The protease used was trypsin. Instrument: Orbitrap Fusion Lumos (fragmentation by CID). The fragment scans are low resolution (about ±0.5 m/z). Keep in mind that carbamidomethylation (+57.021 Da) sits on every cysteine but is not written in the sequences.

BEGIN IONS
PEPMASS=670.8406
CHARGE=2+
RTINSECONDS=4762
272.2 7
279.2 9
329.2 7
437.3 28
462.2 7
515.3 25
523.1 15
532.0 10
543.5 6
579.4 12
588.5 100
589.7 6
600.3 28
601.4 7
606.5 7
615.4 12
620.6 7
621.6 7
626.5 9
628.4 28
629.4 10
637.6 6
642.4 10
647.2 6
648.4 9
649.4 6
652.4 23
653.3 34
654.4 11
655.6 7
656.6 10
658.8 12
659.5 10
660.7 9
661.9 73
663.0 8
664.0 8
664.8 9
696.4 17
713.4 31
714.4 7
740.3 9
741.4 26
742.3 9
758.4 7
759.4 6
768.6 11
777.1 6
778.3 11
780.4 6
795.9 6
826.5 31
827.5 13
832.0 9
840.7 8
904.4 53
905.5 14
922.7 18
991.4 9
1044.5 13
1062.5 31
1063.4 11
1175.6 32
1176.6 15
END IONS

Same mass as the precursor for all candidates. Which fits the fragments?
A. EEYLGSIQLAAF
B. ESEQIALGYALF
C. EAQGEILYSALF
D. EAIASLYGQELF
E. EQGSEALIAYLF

Best fit: C

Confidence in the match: 99%
Fragment matches:
279.2 → y2
329.2 → b3
437.3 → y4
515.3 → b5
600.3 → y5
601.4 → y5 iso1
628.4 → b6
629.4 → b6 iso1
661.9 → precursor-H2O++
713.4 → y6
714.4 → y6 iso1
741.4 → b7
742.3 → b7 iso1
826.5 → y7
827.5 → y7 iso1
904.4 → b8
905.5 → b8 iso1
991.4 → b9
1044.5 → b10-H2O
1062.5 → b10
1063.4 → b10 iso1
1175.6 → b11
1176.6 → b11 iso1